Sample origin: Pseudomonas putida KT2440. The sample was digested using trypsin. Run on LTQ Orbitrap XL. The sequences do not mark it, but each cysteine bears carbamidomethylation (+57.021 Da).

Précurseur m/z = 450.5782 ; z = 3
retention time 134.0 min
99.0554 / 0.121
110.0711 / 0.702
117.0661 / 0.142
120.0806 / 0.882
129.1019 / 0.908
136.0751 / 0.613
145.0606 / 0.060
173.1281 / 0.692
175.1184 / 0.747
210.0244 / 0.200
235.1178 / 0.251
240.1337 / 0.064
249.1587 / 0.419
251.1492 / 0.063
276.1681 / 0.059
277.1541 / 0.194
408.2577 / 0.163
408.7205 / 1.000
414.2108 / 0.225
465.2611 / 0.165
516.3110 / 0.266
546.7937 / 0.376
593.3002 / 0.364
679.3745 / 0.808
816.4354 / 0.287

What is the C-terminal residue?
R (arginine).

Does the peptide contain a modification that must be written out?
None.

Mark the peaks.
110.0711 [imm. H], 117.0661 [a2], 136.0751 [imm. Y], 145.0606 [b2], 175.1184 [y1], 240.1337 [b3-18], 249.1587 [internal LY-28], 251.1492 [internal LH], 277.1541 [internal LY], 408.7205 [y6(2+)], 414.2108 [internal YLH], 465.2611 [y7(2+)], 516.3110 [y4], 546.7937 [y8(2+)], 679.3745 [y5], 816.4354 [y6]

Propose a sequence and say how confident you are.
GSLYLHYIVER
Confidence: 95%
Runners-up: GSLYIHYIVER (5%)
Leucine and isoleucine cannot be told apart here.

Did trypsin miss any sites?
None present.

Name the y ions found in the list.
y1, y4, y5, y6, y7 and y8.